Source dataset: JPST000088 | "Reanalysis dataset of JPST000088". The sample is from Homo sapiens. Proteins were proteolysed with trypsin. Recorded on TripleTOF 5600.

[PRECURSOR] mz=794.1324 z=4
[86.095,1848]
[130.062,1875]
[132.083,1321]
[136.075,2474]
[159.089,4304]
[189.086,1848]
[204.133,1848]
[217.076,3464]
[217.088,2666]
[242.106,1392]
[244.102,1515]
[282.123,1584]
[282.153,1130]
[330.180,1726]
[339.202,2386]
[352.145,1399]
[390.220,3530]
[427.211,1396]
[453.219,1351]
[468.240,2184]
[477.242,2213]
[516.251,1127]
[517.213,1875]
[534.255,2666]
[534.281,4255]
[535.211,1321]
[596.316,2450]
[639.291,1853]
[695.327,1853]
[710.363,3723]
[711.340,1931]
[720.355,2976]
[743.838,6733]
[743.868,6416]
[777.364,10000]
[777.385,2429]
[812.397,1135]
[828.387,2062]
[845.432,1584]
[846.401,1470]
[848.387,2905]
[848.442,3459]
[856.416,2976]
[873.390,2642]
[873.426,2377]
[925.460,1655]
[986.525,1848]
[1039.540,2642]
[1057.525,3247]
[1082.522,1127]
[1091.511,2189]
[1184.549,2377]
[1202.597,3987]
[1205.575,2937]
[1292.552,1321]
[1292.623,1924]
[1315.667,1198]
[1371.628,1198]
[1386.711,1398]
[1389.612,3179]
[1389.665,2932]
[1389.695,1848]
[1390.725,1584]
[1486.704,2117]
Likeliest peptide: SEIPLQEQNYLAVDSPPSGGGWAGWGSWGK (0.90)
Elemental formula: C144H205N37O45
Theoretical neutral mass: 3172.4890 Da
Cleavages seen: 12 of 29
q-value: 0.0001
Protein: Protein NOXP20 (FAM114A1, Q8IWE2)
Residues: 106-135
Protein's organism: Homo sapiens
Stretches of unproven order: S1-P4, L5-Q8, N9-L11, V13-S15, P17-G20, G21-A23, W25-G26, G29-K30
Fragment annotation: 86.095 -> imm. L/I; 136.075 -> imm. Y; 159.089 -> imm. W; 189.086 -> a2; 204.133 -> y2; 339.202 -> PLQ internal; 390.220 -> y3; 427.211 -> b4; 477.242 -> y4; 516.251 -> y5-H2O; 535.211 -> EQNY internal; 695.327 -> y14++; 720.355 -> y6; 743.838 -> y15++; 777.364 -> y7; 925.460 -> b8; 1091.511 -> y10; 1184.549 -> b10-H2O; 1315.667 -> b11; 1371.628 -> y14-H2O; 1386.711 -> b12; 1389.612 -> y14; 1486.704 -> y15